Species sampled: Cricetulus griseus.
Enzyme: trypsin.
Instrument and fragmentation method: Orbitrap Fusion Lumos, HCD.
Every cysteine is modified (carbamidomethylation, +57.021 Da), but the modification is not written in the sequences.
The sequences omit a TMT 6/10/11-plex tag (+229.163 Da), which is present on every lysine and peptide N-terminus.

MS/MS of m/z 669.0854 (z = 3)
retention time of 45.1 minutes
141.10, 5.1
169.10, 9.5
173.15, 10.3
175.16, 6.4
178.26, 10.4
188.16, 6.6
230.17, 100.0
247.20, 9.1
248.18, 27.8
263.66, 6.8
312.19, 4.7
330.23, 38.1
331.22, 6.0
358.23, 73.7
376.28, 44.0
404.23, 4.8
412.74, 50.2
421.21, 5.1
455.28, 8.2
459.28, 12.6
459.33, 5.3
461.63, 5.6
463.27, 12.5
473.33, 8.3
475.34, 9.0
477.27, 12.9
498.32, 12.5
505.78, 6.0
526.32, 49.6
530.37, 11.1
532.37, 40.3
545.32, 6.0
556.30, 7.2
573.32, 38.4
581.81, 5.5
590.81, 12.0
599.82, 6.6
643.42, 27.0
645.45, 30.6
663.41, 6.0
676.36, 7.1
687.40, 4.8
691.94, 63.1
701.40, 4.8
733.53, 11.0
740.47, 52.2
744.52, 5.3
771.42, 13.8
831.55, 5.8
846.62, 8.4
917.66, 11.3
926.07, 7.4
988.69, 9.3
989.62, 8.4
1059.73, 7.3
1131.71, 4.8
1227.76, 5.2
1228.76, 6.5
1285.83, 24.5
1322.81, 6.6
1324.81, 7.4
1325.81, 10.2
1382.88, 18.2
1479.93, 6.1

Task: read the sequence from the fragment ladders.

The 3+ precursor at m/z 669.0854 corresponds to a neutral mass of 2004.234 Da.

The y-ion series, read from the C-terminus, with a start of 19.018 (water plus a proton):
y1 376.28: +357.26 = K(+229.16)
y2 733.53: +357.25 = K(+229.16)
y3 846.62: +113.09 = L/I
y4 917.66: +71.04 = A
y5 988.69: +71.03 = A
y6 1059.73: +71.04 = A
y8 1285.83: +226.10 = a gap (could be E + P, in either order)
y9 1382.88: +97.05 = P
y10 1479.93: +97.05 = P
Remaining mass between the last y ion and MH+: 525.31 = an open gap

The b ions, taken from the N-terminus, build up from a proton (1.007):
b1 358.23: +357.22 = Q with the terminal +229.16
b2 455.28: +97.05 = P
b3 526.32: +71.04 = A

That gives QPAPP{226.10}AAALKK; these steps do not settle the rest. Each L may be isoleucine.

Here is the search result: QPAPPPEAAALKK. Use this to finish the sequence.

- PE: calculated 226.095, observed 226.10
Peptide mass: 2004.234 Da (calculated).

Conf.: 99%
Assignments:
mz,ion
141.10,internal-PA-28
169.10,internal-PA
230.17,cleaved tag
330.23,a1
358.23,b1
376.28,y1
421.21,internal-PPPE
455.28,b2
459.33,y4(2+)
498.32,a3
526.32,b3
530.37,y6(2+)
643.42,y8(2+)
663.41,prec-17(3+)
691.94,y9(2+)
733.53,y2
740.47,y10(2+)
846.62,y3
917.66,y4
988.69,y5
1059.73,y6
1285.83,y8
1382.88,y9
1479.93,y10